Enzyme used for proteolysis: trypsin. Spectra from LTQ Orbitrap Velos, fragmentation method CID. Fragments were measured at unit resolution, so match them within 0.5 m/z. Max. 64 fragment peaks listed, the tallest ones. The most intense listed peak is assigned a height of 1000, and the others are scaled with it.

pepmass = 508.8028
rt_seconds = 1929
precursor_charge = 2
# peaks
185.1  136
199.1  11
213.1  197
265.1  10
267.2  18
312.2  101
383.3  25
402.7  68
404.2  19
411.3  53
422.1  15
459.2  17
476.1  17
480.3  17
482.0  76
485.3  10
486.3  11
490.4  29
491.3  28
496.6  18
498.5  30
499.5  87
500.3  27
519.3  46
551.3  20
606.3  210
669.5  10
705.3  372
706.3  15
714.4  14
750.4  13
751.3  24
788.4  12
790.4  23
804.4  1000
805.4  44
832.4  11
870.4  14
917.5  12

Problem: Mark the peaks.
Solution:
404.2,y4
519.3,y5
606.3,y6
705.3,y7
804.4,y8
402.7,y8^2+
213.1,b2
312.2,b3
411.3,b4
498.5,b5
185.1,a2
383.3,a4
499.5,p-H2O^2+
706.3,y7 isotope
805.4,y8 isotope

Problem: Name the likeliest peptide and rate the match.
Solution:
- VIVVSDSVAK (prob. 99%)

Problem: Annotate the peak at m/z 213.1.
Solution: m/z 213.1 is assigned as b2, that is, the first 2 residues (VI), charge 1+.

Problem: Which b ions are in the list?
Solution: b2, b3, b4 and b5.

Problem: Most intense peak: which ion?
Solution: The ion observed at m/z 804.4 is y8. It represents the last 8 residues (VVSDSVAK), charge 1+.

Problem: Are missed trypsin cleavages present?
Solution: There are none.